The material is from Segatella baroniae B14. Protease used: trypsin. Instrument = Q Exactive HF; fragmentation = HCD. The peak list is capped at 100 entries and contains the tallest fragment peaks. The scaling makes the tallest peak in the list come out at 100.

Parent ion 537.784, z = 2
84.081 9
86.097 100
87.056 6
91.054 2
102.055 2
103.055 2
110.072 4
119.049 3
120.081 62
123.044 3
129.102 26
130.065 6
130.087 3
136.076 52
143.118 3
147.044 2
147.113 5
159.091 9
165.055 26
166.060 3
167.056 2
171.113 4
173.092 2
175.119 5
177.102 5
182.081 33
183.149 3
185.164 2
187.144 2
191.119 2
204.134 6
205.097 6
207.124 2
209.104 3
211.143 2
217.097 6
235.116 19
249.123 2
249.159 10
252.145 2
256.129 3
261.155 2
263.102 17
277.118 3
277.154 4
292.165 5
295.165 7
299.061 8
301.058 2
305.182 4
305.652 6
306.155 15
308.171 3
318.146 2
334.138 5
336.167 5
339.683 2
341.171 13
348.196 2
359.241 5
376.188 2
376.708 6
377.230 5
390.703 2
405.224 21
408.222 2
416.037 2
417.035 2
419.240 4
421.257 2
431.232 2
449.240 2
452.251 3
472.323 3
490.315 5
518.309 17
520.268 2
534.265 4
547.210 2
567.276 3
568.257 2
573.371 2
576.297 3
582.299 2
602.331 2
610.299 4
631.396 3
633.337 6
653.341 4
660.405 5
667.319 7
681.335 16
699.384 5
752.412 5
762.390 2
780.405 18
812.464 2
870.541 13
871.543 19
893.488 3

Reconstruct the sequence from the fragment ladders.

For the precursor at m/z 537.784 in charge state 2+, the neutral mass is 1073.553 Da.

Here is the y series, read from the C-terminus and starting from water plus a proton (19.018):
y1 182.081: +163.063 = Y
y2 295.165: +113.084 = L/I
y(n) 602.331: +307.166 = residues not identified by this step
y(n) 699.384: +97.053 = P
y(n) 812.464: +113.080 = L/I
The last y ion falls 262.10 short of MH+, which corresponds to a gap that may be D + F, or M + M (this step gives no order)

Series: b; read from: N-terminus; start: a proton (1.007):
b2 263.102: +262.095 = a gap that may be D + F, or M + M (this step gives no order)
b3 376.188: +113.086 = L/I
b5 610.299: +234.111 = a gap that may be A + Y, or F + S, or H + P (this step gives no order)
b6 681.335: +71.036 = A
b7 780.405: +99.070 = V
b8 893.488: +113.083 = L/I
Step from the final b ion to the whole peptide (MH+ - H2O): 163.06 = Y

Across the two ladders, b 610.299 to the complement of y 602.331: 137.06 = H

Together the steps give [262.095]LPHAVLY, with each open stretch written as its mass. Read L as L or I.

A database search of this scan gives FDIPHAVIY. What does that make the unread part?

262.095 Da is FD, whose residues add up to 262.095.
The peptide's calculated mass is 1073.555 Da.

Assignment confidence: 0.99
Fragment matches:
ion	m/z
imm. L/I	86.097
imm. F	120.081
imm. Y	136.076
y1	182.081
int PHAV	405.224
b7	780.405
b2	263.102
int PHAVI	518.309
b6	681.335
int PHA	306.155
b6 2+	341.171
y2	295.165
b5 2+	305.652
a7	752.412
y6	699.384
int AV	171.113
b5	610.299
a6	653.341
y2-H2O	277.154
int IPHA	419.240
imm. H	110.072
int HAV	308.171
int HA	209.104
int AV-CO	143.118
b8	893.488
int IP-CO	183.149
int HAVI	421.257
b7-H2O	762.390
y5	602.331
a5	582.299
int IP	211.143
y7	812.464
b7 2+	390.703
b3	376.188